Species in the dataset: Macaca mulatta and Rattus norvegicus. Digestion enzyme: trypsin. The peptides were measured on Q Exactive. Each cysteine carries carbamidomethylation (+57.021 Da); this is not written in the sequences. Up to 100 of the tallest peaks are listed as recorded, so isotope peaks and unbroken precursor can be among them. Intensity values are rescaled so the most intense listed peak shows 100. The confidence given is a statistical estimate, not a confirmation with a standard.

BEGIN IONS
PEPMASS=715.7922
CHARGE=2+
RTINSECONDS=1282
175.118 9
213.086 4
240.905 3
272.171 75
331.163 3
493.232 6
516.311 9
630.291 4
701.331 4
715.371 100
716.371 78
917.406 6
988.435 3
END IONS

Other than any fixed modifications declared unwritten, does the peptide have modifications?
Modifications to report: none.

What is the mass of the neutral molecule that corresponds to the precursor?
1429.570 Da; that is (m/z − 1.00728) times 2.

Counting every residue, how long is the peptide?
The peptide has 14 residues.

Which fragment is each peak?
y1 (175.12), y9 (917.41), y5 (493.23), y6 (630.29), y7 (701.33), b2 (213.09), y10 (988.44)

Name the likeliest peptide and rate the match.
DPDDASEAHGSSSR
Assignment confidence: confident, 99%
Other possibilities: none close

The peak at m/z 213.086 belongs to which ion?
m/z 213.086 is labelled b2, which refers to the first 2 residues (DP), charge 1+.